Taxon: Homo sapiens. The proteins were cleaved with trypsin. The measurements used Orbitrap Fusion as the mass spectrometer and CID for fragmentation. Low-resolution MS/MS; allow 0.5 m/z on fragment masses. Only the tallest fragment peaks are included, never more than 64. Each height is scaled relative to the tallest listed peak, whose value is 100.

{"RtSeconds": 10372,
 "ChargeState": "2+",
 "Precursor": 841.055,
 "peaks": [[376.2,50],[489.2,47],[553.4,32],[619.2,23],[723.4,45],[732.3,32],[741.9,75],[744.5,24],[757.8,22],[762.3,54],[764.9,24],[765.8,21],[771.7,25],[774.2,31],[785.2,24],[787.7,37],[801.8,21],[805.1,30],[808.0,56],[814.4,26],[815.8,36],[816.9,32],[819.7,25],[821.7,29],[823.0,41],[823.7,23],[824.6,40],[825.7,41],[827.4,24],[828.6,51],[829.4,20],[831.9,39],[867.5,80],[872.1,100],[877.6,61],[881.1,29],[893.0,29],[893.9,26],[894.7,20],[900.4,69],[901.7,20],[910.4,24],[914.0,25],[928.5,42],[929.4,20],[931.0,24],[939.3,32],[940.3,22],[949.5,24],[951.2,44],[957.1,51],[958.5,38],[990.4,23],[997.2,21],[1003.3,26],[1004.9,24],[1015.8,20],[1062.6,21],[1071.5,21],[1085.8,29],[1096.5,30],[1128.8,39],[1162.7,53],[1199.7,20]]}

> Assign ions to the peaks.
376.2 y1, 553.4 b3, 619.2 y3, 723.4 b5, 732.3 y4, 827.4 y5-H2O, 831.9 p-H2O++, 949.5 b7, 958.5 y6, 1062.6 b8, 1071.5 y7, 1128.8 y8

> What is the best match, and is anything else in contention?
* (tmt)-PLLGLILLNEK(tmt) 99%

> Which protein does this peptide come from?
Ran-binding protein 17 (RANBP17, Q9H2T7), residues 1004 to 1014 (not unique: other genes encoding it, 1).

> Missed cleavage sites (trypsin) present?
Missed cleavages: none.